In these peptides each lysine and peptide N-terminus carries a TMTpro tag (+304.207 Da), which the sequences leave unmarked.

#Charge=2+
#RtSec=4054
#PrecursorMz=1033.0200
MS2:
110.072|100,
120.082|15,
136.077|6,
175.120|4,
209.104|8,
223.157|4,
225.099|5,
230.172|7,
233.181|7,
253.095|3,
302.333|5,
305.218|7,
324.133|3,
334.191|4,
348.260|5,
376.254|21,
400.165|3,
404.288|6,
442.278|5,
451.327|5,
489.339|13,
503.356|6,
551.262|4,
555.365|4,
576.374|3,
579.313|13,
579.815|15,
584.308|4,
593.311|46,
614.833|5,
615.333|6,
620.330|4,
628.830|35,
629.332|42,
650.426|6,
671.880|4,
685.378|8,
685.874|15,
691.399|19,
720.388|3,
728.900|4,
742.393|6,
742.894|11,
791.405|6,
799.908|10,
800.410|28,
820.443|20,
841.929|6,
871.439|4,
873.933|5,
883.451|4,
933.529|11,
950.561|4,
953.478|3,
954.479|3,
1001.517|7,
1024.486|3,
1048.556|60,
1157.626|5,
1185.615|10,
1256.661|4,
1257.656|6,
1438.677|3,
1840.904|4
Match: AISDELDHALNDM[Oxidation]TSI
Match probability: 0.99
Other possibilities: none found
Modifications: oxidation on M13
Chemical formula: C80[13C]7H142N20[15N]2O33S
Mass error: +12.0 ppm
Share of listed intensity explained: 64%
Bonds covered: 12 of 15
Protein match: Tropomyosin alpha-3 chain (Tpm3, P21107)
Protein positions: 270-285
Taxon: Mus musculus
Precursor neutral mass: 2064.025 Da
Annotation: 376.254 b1, 489.339 b2, 576.374 b3, 691.399 b4, 820.443 b5, 933.529 b6, 1048.556 b7, 1185.615 b8, 593.311 b8 2+, 1256.661 b9, 628.830 b9 2+, 685.378 b10 2+, 742.393 b11 2+, 799.908 b12 2+, 953.478 y9-CH4SO, 584.308 b8-H2O 2+, 348.260 a1, 1157.626 a8, 209.104 HA internal, 225.099 DH-CO internal, 253.095 DH internal, 324.133 DHA internal, 110.072 imm. H, 305.218 tag ion, 629.332 b9 2+ M+1, 954.479 y9-CH4SO M+1

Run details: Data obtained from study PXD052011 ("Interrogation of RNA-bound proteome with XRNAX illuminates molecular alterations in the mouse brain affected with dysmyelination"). The sample under study is from Mus musculus. Recorded for this sample: material: whole brain. The digest was prepared with trypsin. Instrument = Q Exactive HF-X; fragmentation = HCD.